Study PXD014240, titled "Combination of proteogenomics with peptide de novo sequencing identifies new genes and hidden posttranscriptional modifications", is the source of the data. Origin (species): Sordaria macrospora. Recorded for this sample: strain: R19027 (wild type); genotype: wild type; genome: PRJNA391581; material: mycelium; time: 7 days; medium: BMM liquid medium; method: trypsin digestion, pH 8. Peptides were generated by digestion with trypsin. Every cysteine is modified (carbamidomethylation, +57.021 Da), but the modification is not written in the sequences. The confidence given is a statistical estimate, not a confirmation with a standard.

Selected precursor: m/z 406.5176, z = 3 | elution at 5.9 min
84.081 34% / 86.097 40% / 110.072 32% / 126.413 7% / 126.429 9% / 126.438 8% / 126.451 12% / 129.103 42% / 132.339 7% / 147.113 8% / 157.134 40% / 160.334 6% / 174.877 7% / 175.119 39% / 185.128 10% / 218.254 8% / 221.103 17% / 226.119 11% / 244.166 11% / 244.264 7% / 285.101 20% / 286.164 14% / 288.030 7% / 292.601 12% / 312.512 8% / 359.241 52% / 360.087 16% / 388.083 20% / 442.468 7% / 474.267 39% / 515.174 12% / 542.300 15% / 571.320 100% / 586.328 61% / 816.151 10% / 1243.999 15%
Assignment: HM(+15.99)M(+15.99)TNPDAIR (confidence 0.99)
PTMs: oxidation on M2 and oxidation on M3 | Theoretical neutral mass: 1216.5329 Da | Error: -1.6 ppm | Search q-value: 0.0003 | Protein match: Deubiquitination-protection protein dph1 (SMACR_00410, A0A8S8ZWH7) | Observed mass: 1216.531 Da | Order not shown by the fragments: H1-M2, M3-N5, A8-I9
Explained peaks:
- y1, 175.12
- y3, 359.24
- y4, 474.27
- y5, 571.32
- y5++, 286.16
- b2, 285.10
- b2-CH4SO, 221.10
- b4-H2O, 515.17
- int(AI-CO), 157.13
- int(AI), 185.13
- imm. L/I, 86.10
- imm. H, 110.07